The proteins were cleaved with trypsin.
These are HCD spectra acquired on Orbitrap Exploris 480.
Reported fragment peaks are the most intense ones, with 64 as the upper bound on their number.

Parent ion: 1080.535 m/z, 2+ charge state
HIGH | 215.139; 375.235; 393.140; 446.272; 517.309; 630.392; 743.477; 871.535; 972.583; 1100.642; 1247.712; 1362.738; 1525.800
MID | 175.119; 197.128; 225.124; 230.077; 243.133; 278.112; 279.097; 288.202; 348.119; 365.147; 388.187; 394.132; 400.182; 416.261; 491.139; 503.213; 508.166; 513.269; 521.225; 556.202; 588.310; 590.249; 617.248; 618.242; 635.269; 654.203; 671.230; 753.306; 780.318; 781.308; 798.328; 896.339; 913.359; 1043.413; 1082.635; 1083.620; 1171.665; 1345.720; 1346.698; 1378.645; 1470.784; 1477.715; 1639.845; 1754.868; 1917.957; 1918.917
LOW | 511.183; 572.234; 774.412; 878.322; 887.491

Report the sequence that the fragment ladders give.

Precursor m/z 1080.535 at 2+ works out to 2159.055 Da neutral mass.

Reading the y ions from the C-terminus, with water plus a proton (19.018) as the start:
y1 175.119: +156.101 = R
y2 288.202: +113.083 = L/I
y3 375.235: +87.033 = S
y4 446.272: +71.037 = A
y5 517.309: +71.037 = A
y6 630.392: +113.083 = L/I
y7 743.477: +113.085 = L/I
y8 871.535: +128.058 = Q
y9 972.583: +101.048 = T
y10 1100.642: +128.059 = Q
y11 1247.712: +147.070 = F
y12 1362.738: +115.026 = D
y13 1525.800: +163.062 = Y
y14 1639.845: +114.045 = N
y15 1754.868: +115.023 = D
The whole peptide (MH+) lies 405.19 above the last y ion, matching residues not identified by this step

b series, read from the N-terminus, starting from a proton (1.007):
b2 243.133: +242.126 = perhaps E + L/I, or K + N (order unknown)
b4 521.225: +278.092 = perhaps D + Y, or F + M, or M + M(+15.99) (order unknown)
b5 635.269: +114.044 = N
b6 798.328: +163.059 = Y
b7 913.359: +115.031 = D

From b 243.133, y 1754.868 and the neutral mass: 163.07 = Y

Putting the steps together: {242.126}YDNYDFQTQLLAASLR. This is not a full sequence. L = Leu or Ile.

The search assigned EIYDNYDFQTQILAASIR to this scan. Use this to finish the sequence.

242.126 = EI (calculated 242.127)
Total: 2159.053 Da calculated, 2159.055 Da from the precursor.

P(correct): 99%
Assignments: y1+ = 175.119, y2+ = 288.202, y3+ = 375.235, y4+ = 446.272, y5+ = 517.309, y6+ = 630.392, y7+ = 743.477, y8+ = 871.535, y9+ = 972.583, y10+ = 1100.642, y11+ = 1247.712, y12+ = 1362.738, y13+ = 1525.800, y14+ = 1639.845, y15+ = 1754.868, b2+ = 243.133, b4+ = 521.225, b5+ = 635.269, b6+ = 798.328, b7+ = 913.359, y10-H2O+ = 1082.635, y10-NH3+ = 1083.620, y12-NH3+ = 1345.720, b2-H2O+ = 225.124, b3-H2O+ = 388.187, b4-H2O+ = 503.213, b5-NH3+ = 618.242, b6-H2O+ = 780.318, b6-NH3+ = 781.308, a2+ = 215.139, int. DN = 230.077, int. NY = 278.112, int. YD = 279.097, int. YDN = 393.140, int. DNYD = 508.166, int. YDNY = 556.202